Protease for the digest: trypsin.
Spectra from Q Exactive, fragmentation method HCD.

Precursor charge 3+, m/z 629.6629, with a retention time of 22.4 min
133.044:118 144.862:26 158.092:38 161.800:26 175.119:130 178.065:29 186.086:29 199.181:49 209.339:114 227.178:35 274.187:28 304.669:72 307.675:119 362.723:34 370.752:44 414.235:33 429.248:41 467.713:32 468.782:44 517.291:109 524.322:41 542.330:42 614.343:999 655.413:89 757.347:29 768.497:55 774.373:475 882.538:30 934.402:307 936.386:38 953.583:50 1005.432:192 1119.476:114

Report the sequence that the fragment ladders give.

Precursor record: m/z 629.6629 | charge 3+ | neutral mass 1885.967 Da.

y series | from C-terminus | start H2O + H+ (19.018):
y1 175.119: +156.101 = R
y2 274.187: +99.068 = V
y4 517.291: +243.104 = a gap (could be D + K, or D + Q, or E + N, or G + W, in either order)
y5 614.343: +97.052 = P
y6 774.373: +160.030 = C(+57.02)
y7 934.402: +160.029 = C(+57.02)
y8 1005.432: +71.030 = A
y9 1119.476: +114.044 = N
Last y ion to whole peptide (MH+): 767.50 = a stretch that the mass alone does not identify

Take a proton (1.007) as the start and read the b series from the N-terminus:
b? 429.248: +428.241 = a stretch that the mass alone does not identify
b? 542.330: +113.082 = L/I
b? 655.413: +113.083 = L/I
b? 768.497: +113.084 = L/I
b? 882.538: +114.041 = N
b? 953.583: +71.045 = A

The steps fix <gap 428.241>LLLNAC(+57.02)C(+57.02)P<gap 243.104>VR, where a mass stands for residues that they leave open. Leu and Ile weigh the same, so both are written L.

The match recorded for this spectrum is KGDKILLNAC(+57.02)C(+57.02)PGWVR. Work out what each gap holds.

428.241 Da is KGDK, whose residues add up to 428.238.
243.104 Da is GW, whose residues add up to 243.101.
Whole peptide: calculated 1885.965 Da, measured 1885.967.

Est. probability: 99%
Peak labels: {"Imm-C(cam)": 133.044, "y(1)-17": 158.092, "y(1)": 175.119, "int(NA)": 186.086, "int(IL-28)": 199.181, "int(IL)": 227.178, "y(2)": 274.187, "y(5)^2": 307.675, "int(GDKI)": 414.235, "b(4)": 429.248, "y(7)^2": 467.713, "b(9)-17^2": 468.782, "y(4)": 517.291, "b(5)-18": 524.322, "b(5)": 542.330, "y(5)": 614.343, "b(6)": 655.413, "y(6)-17": 757.347, "b(7)": 768.497, "y(6)": 774.373, "b(8)": 882.538, "y(7)": 934.402, "b(9)": 953.583, "y(8)": 1005.432, "y(9)": 1119.476}